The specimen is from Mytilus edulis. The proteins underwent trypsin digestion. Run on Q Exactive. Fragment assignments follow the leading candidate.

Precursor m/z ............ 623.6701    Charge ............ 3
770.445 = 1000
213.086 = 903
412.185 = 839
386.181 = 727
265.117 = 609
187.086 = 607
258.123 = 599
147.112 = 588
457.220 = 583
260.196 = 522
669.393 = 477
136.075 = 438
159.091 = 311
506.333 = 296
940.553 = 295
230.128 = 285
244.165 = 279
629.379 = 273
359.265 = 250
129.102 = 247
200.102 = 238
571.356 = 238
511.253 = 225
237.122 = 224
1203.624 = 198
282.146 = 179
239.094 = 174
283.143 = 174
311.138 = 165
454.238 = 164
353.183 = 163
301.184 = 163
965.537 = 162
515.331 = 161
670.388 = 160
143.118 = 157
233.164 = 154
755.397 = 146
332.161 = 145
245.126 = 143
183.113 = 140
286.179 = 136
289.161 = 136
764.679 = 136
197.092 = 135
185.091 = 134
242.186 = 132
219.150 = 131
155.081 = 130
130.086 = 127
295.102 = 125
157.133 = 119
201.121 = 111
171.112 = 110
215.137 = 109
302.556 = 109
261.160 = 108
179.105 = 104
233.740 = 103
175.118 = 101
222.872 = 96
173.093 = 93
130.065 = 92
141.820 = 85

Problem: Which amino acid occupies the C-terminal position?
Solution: K = lysine.

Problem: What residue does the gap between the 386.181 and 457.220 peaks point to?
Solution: The residue matching the gap of 71.039 is alanine (A), residue mass 71.037.

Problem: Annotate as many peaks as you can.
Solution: y1 +K = 147.11, y2 +I = 260.20, y3 +V = 359.27, y4 +F = 506.33, y5 +Y = 669.39, y6 +T = 770.45, y8 +GI = 940.55, b2 +AW = 258.12, b3 +Q = 386.18, b4 +A = 457.22, y1-18 = 129.10, y1-17 = 130.09, y2-18 = 242.19, a2 = 230.13, int. TYF = 412.19, int. TYFV = 511.25, immonium Y = 136.08, immonium W = 159.09

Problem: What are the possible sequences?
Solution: AWQALPDFGITYFVIK
Confidence in the match: very strong, 99%

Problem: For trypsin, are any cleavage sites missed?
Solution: No site was missed.

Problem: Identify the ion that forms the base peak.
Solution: The ion at m/z 770.445 is y6, corresponding to the last 6 residues (TYFVIK), charge 1+.

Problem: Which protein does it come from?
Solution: FERMT2 (MEDL_4522, A0A8S3PYD6), residues 554 to 569.